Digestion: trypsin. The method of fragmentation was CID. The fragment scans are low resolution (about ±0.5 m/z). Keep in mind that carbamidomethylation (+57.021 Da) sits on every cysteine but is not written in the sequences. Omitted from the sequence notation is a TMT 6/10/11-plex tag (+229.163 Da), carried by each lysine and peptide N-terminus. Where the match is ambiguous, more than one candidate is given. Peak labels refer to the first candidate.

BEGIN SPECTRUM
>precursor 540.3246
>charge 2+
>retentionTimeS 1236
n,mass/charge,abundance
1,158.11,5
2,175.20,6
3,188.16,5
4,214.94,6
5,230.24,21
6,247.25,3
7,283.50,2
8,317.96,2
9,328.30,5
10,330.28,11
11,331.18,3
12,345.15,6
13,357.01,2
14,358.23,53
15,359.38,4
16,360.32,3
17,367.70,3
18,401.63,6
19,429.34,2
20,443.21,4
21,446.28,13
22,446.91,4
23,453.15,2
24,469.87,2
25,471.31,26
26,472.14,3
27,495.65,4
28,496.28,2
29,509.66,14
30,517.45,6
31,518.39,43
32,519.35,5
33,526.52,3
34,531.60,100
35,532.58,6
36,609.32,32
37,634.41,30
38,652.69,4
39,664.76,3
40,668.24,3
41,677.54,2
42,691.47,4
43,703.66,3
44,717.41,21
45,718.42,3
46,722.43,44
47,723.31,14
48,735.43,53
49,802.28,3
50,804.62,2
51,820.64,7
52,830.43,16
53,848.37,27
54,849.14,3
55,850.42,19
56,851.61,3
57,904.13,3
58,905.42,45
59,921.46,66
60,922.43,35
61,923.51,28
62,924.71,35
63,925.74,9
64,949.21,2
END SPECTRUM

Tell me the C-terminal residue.
Arginine, written R.

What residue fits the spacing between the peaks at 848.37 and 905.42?
The residue mass of glycine (G) is 57.02, which matches the gap of 57.05.

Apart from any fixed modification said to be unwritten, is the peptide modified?
None.

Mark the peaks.
175.20  y1
345.15  y3
446.28  y4
609.32  y5
722.43  y6
358.23  b1
471.31  b2
634.41  b3
735.43  b4
848.37  b5
905.42  b6
158.11  y1-NH3
328.30  y3-NH3
429.34  y4-NH3
717.41  b4-H2O
830.43  b5-H2O
330.28  a1
531.60  p-H2O²⁺
359.38  b1 13C
472.14  b2 13C
723.31  y6 13C

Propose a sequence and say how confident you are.
QIYTLGR (99%)

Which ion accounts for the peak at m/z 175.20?
The ion at m/z 175.20 is y1, corresponding to the last residue (R), charge 1+.